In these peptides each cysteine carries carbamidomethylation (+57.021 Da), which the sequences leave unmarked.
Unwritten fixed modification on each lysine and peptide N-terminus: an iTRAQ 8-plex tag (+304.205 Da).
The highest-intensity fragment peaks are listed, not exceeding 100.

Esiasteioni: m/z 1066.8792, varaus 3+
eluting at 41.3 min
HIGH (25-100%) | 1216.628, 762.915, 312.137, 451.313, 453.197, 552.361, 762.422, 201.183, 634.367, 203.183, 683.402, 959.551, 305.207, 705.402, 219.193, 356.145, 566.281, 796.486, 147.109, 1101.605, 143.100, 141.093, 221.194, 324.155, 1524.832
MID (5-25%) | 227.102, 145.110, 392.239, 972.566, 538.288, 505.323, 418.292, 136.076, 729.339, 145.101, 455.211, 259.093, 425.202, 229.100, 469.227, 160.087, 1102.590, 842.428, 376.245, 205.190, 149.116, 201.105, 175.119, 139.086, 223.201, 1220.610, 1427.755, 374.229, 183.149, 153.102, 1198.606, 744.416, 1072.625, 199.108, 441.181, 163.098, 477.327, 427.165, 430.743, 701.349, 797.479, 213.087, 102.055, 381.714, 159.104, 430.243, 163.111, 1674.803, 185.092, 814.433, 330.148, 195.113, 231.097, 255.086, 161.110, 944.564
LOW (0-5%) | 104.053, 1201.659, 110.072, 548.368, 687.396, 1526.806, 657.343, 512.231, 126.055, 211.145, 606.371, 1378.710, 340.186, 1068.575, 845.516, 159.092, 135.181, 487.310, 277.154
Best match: SIEAGPLEDPMTEPPEEIYLMTK, almost certain
PTMs: only the fixed ones
Mass error: -5.6 ppm
Matched intensity: 64%
Cleavages seen: 17 of 22
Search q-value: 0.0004
From protein: Argininosuccinate synthase (argG, B0JM14)
Protein positions: 186-208
Precursor neutral mass: 3197.616 Da
Fragment assignments:
y1: 451.31
y2: 552.36
y3: 683.40
y4: 796.49
y5: 959.55
y6: 1072.63
y7: 1201.66
y9: 1427.76
y10: 1524.83
y10^2: 762.92
b1: 392.24
b2: 505.32
b3: 634.37
b4: 705.40
b5: 762.42
b7: 972.57
b8: 1101.61
b9: 1216.63
b13: 1674.80
y8-17^2: 657.34
b2-18: 487.31
b4-18: 687.40
b5-18: 744.42
b9-18: 1198.61
a2: 477.33
a3: 606.37
a7: 944.56
int DP-28: 185.09
int PP: 195.11
int EP-28: 199.11
int PM-28: 201.11
int DP: 213.09
int EP: 227.10
int PM: 229.10
int TE: 231.10
int EE: 259.09
int IY: 277.15
int PMT-18: 312.14
int EPP: 324.16
int PMT: 330.15
int PLE: 340.19
int PEE: 356.15
int TEPP: 425.20
int EPPE: 453.20
int PLED: 455.21
int PEEI: 469.23
int PPEEI: 566.28
int PPEEIY: 729.34
imm(E): 102.06
imm(M): 104.05
imm(Y): 136.08

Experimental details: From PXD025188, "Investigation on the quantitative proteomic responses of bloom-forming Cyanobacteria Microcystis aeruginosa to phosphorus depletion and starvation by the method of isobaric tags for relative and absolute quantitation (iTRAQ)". Organism of origin: Microcystis aeruginosa. The sample: strain: FACHB-905; material: cells; medium: BG-11 with varied phosphorus; time: 7 days; mixed conditions: phosphorus 5.4 mg/L (2 replicates), 0.054 mg/L (3 replicates), 0 mg/L (3 replicates); fraction: SCX fraction 5. The proteins were cleaved with trypsin. Instrument: Q Exactive HF, HCD.